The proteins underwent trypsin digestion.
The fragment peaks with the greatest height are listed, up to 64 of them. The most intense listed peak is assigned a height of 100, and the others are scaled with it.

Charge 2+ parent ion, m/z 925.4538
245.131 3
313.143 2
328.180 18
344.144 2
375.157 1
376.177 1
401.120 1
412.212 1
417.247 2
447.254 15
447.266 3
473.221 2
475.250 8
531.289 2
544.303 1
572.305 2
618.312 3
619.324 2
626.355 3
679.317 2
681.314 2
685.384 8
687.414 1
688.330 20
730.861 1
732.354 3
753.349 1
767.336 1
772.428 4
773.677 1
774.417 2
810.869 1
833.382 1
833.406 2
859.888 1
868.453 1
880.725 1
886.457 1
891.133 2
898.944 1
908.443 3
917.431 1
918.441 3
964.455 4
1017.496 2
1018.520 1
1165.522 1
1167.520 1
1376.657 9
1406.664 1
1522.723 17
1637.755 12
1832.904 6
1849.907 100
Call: VIDFPISNMTNSNIER
ID confidence: 99%
Runners-up: n/a
Theoretical neutral mass: 1848.9040 Da; Intensity explained: 79%; Cleavages seen: 12 of 15; Measured neutral mass: 1848.893 Da; Residues whose order the peaks leave open: V1-I2, I14-R16
What each peak is: 328.18 b3 | 417.25 y3 | 447.25 a4 | 475.25 b4 | 531.29 y4 | 572.31 b5 | 618.31 y5 | 679.32 y12-H2O²⁺ | 685.38 b6 | 688.33 y12²⁺ | 732.35 y6 | 753.35 y13-NH3²⁺ | 772.43 b7 | 810.87 y14-NH3²⁺ | 833.41 y7 | 868.45 b8-H2O | 886.46 b8 | 964.46 y8 | 1017.50 b9 | 1165.52 y10 | 1522.72 y13 | 1637.76 y14 | 1849.91 prec